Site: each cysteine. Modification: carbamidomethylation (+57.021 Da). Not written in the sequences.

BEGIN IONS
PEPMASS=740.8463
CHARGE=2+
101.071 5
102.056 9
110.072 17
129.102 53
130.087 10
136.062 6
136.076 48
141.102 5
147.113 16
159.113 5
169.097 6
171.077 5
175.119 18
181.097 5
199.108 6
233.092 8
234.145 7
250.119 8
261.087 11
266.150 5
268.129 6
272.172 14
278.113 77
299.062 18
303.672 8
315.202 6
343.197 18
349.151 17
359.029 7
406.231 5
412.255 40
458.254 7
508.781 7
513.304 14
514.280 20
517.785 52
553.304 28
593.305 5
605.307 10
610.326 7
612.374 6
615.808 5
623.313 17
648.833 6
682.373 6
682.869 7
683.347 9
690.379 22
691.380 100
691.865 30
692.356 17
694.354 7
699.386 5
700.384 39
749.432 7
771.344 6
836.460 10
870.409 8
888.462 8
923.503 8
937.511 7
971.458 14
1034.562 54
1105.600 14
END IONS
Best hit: YNAPTSHVTPS[+79.9663]VK
How sure: 0.98
Elemental formula: C62H98N17O23P
Monoisotopic mass: 1479.6759 Da
Error: +1.4 ppm
Protein match: C-Jun-amino-terminal kinase-interacting protein 4 (SPAG9, O60271)
Organism: Homo sapiens
Measured neutral mass: 1479.678 Da
Interpreted peaks: 278.113 b2+, 1034.562 y10-H3PO4+, 129.102 y1-H2O+, 517.785 y10-H3PO4++, 136.076 imm Y, 412.255 y4-H3PO4+, 553.304 y11-H3PO4++, 623.313 int(PTSHVT), 349.151 b3+, 110.072 imm H, 147.113 y1+, 971.458 b9+, 1105.600 y11-H3PO4+, 513.304 y5-H3PO4+, 261.087 b2-NH3+, 130.087 y1-NH3+, 836.460 y8-H3PO4+, 870.409 b8+, 250.119 a2+, 749.432 y7-H3PO4+, 937.511 y9-H3PO4+, 610.326 y12-H3PO4++, 169.097 int(AP), 315.202 y3-H3PO4+, 199.108 int(PT), 612.374 y6-H3PO4+, 771.344 b7+, 141.102 int(AP-CO), 181.097 int(PT-H2O)

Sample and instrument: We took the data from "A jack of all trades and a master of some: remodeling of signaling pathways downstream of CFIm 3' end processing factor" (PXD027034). The biological material was derived from Homo sapiens. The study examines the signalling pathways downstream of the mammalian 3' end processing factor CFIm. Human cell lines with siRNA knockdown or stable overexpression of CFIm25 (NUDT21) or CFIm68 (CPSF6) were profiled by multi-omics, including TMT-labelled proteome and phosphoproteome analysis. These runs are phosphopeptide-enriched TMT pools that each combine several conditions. The sample: material: cultured cells (cell line). Tandem mass spectra were obtained on Q Exactive HF.